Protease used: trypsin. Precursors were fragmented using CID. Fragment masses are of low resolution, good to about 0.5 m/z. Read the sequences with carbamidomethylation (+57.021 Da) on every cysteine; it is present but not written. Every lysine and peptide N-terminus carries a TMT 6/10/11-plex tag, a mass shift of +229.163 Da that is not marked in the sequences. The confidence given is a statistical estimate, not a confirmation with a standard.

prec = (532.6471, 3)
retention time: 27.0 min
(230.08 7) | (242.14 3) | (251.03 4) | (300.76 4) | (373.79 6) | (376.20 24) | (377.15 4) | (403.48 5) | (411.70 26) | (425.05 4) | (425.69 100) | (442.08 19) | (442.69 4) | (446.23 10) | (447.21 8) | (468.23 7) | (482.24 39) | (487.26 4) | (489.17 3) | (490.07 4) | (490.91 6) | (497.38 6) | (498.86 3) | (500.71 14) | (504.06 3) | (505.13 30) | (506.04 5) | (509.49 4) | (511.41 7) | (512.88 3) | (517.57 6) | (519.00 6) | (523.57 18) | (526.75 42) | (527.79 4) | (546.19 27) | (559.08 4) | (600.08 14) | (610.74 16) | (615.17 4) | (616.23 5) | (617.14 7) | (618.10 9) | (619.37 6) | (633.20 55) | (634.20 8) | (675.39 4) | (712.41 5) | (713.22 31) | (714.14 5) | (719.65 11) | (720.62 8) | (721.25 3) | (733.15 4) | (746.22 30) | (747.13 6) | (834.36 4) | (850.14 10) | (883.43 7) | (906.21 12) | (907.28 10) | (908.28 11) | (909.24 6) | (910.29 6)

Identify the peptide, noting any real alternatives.
NQQIHLQEK
ID confidence: firm, 99%

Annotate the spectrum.
376.20: y1 | 505.13: y2 | 633.20: y3 | 746.22: y4 | 373.79: y4^2 | 883.43: y5 | 442.08: y5^2 | 498.86: y6^2 | 600.08: b3 | 713.22: b4 | 850.14: b5 | 425.69: b5^2 | 482.24: b6^2 | 546.19: b7^2 | 610.74: b8^2 | 615.17: y3-H2O | 526.75: parent-H2O^3 | 377.15: y1 13C | 506.04: y2 13C | 634.20: y3 13C | 714.14: b4 13C | 747.13: y4 13C

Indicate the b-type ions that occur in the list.
b3, b4, b5, b6, b7 and b8.

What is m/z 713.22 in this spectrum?
m/z 713.22 represents b4, namely the first 4 residues (NQQI), charge 1+.

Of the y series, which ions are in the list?
y1, y2, y3, y4, y5 and y6.

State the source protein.
Microtubule-associated tumor suppressor candidate 2 homolog (Mtus2, Q3UHD3), residues 1234 to 1242.